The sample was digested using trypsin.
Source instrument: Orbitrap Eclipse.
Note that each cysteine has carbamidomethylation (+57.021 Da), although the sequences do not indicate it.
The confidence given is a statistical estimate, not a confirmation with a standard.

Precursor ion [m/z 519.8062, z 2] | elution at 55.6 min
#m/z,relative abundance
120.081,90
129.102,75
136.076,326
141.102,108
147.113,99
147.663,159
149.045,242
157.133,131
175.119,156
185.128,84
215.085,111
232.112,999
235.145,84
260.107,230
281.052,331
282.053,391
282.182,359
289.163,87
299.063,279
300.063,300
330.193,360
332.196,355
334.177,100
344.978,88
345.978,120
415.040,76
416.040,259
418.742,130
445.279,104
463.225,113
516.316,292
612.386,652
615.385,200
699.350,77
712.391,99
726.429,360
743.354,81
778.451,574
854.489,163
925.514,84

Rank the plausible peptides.
LAQNPLINR
Confidence: very strong, 99%

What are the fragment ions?
175.119 = y1 +R, 289.163 = y2 +N, 612.386 = y5 +PLI, 726.429 = y6 +N, 854.489 = y7 +Q, 925.514 = y8 +A, 185.128 = b2 +LA, 157.133 = a2
Likely co-fragmented peptide: CVYVAIGQK (2+), giving 147.113 = y1, 260.107 = b2, 332.196 = y3, 445.279 = y4, 516.316 = y5, 615.385 = y6, 778.451 = y7